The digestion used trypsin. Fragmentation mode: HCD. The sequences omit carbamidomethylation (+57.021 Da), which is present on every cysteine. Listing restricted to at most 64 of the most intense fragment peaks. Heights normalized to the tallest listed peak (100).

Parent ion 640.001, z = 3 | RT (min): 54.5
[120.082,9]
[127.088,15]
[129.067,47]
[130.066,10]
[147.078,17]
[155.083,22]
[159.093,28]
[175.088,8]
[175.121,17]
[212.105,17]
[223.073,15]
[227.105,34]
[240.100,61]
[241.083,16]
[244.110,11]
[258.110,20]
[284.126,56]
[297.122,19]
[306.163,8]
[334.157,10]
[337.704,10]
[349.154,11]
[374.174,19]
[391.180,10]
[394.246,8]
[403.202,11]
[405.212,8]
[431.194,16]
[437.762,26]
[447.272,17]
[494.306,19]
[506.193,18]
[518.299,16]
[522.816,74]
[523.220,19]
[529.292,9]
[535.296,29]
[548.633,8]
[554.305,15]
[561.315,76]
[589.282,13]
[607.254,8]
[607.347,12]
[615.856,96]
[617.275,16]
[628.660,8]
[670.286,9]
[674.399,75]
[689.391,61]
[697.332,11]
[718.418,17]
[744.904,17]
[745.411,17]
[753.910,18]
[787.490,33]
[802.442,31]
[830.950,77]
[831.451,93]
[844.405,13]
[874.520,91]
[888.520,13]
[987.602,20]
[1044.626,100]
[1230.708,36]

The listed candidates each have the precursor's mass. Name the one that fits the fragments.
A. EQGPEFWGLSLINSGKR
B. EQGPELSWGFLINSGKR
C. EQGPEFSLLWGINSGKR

Which one? A, EQGPEFWGLSLINSGKR. Match counts for b and y ions: 20 for A, 12 for B and 12 for C.

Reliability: 0.99
Fragment assignments: y10+ at 1044.63; y11++ at 615.86; y15++ isotope at 831.45; y8+ at 874.52; y15++ at 830.95; y5+ at 561.32; y6+ at 674.40; y10++ at 522.82; b2-H2O+ at 240.10; y12++ at 689.39; internal GPE at 284.13; y11+ at 1230.71; internal PE at 227.11; y7+ at 787.49; y14++ at 802.44; y14+++ at 535.30; immonium W at 159.09; y8++ at 437.76; internal GP at 155.08; y9+ at 987.60; b2+ at 258.11; b3-H2O+ at 297.12; y9++ at 494.31; b5-H2O+ at 523.22; internal PEF at 374.17; y13++ at 753.91; y1+ at 175.12; y13-H2O++ isotope at 745.41; y13-H2O++ at 744.90; y4+ at 447.27; b2-NH3+ at 241.08; internal GPEF at 431.19; internal PEFWG at 617.28; y15+++ at 554.31; internal GP-CO at 127.09; y11-NH3++ at 607.35; internal WG at 244.11; y6++ at 337.70; internal FWG at 391.18; internal FW at 334.16; b6-H2O+ at 670.29; immonium F at 120.08; internal FW-CO at 306.16; y7++ at 394.25